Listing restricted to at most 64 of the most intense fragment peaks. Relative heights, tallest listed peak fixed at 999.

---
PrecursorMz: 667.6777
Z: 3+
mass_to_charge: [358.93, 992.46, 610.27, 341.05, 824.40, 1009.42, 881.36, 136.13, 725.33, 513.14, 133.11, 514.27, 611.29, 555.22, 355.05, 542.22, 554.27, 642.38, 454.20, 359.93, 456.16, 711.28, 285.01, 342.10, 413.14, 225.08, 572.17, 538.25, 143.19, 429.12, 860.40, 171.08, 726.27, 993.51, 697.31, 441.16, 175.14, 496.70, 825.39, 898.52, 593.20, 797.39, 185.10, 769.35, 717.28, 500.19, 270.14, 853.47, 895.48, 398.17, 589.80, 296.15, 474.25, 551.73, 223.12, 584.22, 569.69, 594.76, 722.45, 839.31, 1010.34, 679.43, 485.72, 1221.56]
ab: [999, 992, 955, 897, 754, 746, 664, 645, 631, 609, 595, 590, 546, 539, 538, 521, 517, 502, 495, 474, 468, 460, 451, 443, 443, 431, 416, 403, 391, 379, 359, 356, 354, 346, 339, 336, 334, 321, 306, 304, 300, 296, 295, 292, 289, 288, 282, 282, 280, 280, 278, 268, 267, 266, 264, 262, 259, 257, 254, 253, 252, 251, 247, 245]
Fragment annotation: 133.11: y1, 136.13: imm. Y, 171.08: b2, 270.14: b3, 296.15: y2, 441.16: b9++, 496.70: y9++, 551.73: y10-H2O++, 554.27: b5, 725.33: b7, 726.27: b7 isotope, 824.40: b8, 825.39: b8 isotope, 853.47: b17++, 881.36: b9, 895.48: y8, 992.46: y9, 993.51: y9 isotope, 1009.42: b10, 1010.34: b10 isotope, 1221.56: b12
Matches:
- GIVFHGNVGQPDKLGVSYN, high, 99%
Calculated monoisotopic mass: 2000.0116 Da; Error: -0.2 ppm; Intensity explained: 35%; Backbone bonds with an ion: 11 of 18; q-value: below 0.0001; Taxon: Trichodesmium erythraeum

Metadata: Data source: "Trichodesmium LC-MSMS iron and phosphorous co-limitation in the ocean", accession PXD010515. The biological source of the sample is Trichodesmium erythraeum IMS101. Proteins extracted, embedded in polyacrylamide tube gel, reduced, alkylated, trypsin digested, peptides extracted; label-free LC-MS/MS on Orbitrap Fusion. The proteins underwent trypsin digestion. Instrument: Orbitrap Fusion. MS2 resolution: low (0.5 m/z tolerance).